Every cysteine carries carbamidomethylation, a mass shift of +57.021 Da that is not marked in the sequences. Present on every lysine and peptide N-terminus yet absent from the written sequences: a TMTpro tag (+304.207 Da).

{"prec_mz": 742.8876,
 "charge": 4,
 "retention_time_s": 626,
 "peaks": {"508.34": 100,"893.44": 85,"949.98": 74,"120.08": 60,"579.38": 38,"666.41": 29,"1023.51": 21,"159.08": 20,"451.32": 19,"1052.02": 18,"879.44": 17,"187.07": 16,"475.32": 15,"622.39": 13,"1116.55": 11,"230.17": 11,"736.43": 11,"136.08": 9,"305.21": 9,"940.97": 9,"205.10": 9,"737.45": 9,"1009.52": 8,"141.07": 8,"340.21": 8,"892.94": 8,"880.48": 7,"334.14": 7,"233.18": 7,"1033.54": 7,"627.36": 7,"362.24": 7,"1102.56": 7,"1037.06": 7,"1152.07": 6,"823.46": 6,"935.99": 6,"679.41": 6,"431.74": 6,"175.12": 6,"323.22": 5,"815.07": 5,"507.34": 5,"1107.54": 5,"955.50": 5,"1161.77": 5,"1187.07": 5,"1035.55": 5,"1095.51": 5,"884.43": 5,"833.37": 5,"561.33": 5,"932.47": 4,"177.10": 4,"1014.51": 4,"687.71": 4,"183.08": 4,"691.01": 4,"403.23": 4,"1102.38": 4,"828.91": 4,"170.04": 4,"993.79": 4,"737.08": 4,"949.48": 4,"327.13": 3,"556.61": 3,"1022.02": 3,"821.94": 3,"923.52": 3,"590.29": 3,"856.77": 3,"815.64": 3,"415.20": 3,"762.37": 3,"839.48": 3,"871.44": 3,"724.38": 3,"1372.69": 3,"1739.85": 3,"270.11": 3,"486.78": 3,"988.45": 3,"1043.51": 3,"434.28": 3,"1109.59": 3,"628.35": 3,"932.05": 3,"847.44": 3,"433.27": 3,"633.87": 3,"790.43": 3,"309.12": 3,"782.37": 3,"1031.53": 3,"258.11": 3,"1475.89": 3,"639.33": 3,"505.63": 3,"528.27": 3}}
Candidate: GLFGGSGQTFDREELFGEASAGK [confident, 99%]
Mods: only the fixed ones | Monoisotopic mass: 2967.5223 Da | Bond coverage: 18 of 22 | Source protein: Syntaxin-binding protein 5-like (STXBP5L, Q9Y2K9) | Location: 1085-1107 | Protein's organism: Homo sapiens | Precursor neutral mass: 2967.521 Da
Fragment matches:
| m/z | ion |
|---|---|
| 508.34 | y2 |
| 893.44 | b14^2+ |
| 949.98 | b15^2+ |
| 120.08 | immonium F |
| 579.38 | y3 |
| 666.41 | y4 |
| 1023.51 | b16^2+ |
| 159.08 | internal-AS |
| 451.32 | y1 |
| 1052.02 | b17^2+ |
| 187.07 | internal-GE |
| 475.32 | b2 |
| 622.39 | b3 |
| 1116.55 | b18^2+ |
| 736.43 | b5 |
| 305.21 | cleaved tag |
| 940.97 | b15-H2O^2+ |
| 205.10 | internal-FG |
| 737.45 | y5 |
| 141.07 | internal-AS-H2O |
| 880.48 | b7 |
| 334.14 | internal-FGE |
| 362.24 | b1 |
| 1152.07 | b19^2+ |
| 823.46 | b6 |
| 679.41 | b4 |
| 1107.54 | b18-H2O^2+ |
| 1187.07 | b20-NH3^2+ |
| 884.43 | b14-H2O^2+ |
| 177.10 | internal-FG-CO |
| 1014.51 | b16-H2O^2+ |
| 828.91 | b13^2+ |
| 923.52 | y7 |
| 415.20 | internal-REE |
| 1043.51 | b17-NH3^2+ |
| 1109.59 | b9 |
| 790.43 | y12-H2O^2+ |
| 258.11 | internal-GEA |
| 528.27 | internal-REEL |

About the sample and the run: The sample under study is from Homo sapiens. The sample: run type: fraction series; material: spinal cord tissue; extract: high-pH reversed-phase peptide fraction; fraction: 87. Digestion protease: trypsin. Acquisition details: instrument Orbitrap Astral, fragmentation HCD.